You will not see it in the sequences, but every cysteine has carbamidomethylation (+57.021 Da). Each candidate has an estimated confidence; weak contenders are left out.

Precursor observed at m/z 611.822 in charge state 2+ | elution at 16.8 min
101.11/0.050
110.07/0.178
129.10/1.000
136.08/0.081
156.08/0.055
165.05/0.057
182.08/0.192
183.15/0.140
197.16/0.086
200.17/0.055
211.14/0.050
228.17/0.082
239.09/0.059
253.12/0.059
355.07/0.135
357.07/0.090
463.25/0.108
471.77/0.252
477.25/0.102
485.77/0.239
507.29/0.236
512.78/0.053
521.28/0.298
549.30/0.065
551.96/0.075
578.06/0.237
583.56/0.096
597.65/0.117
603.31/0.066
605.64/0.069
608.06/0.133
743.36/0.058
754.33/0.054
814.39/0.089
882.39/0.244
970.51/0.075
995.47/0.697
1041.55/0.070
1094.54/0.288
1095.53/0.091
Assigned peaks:
182.08	y1
253.12	y2
754.33	y6
882.39	y7
995.47	y8
1094.54	y9
228.17	b2
485.77	b8²⁺
1041.55	b9
521.28	b9²⁺
211.14	b2-NH3
477.25	b8-NH3²⁺
101.11	a1
200.17	a2
603.31	p-NH3²⁺
136.08	Imm-Y
Potential peptides:
- KVLQRNCAAY	about even, 50%
- KVIQRNCAAY	about even, 50%

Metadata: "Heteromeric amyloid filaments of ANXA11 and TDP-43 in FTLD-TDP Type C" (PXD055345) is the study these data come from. The biological material was derived from Homo sapiens. Experimental condition: material: prefrontal cortex, sarkosyl-insoluble filament extract; clinical group: FTLD-TDP type C; extract: sarkosyl-insoluble, chymotrypsin digest; fraction: 3. The proteins had been digested by chymotrypsin. Instrument: Q Exactive Plus (fragmentation by HCD).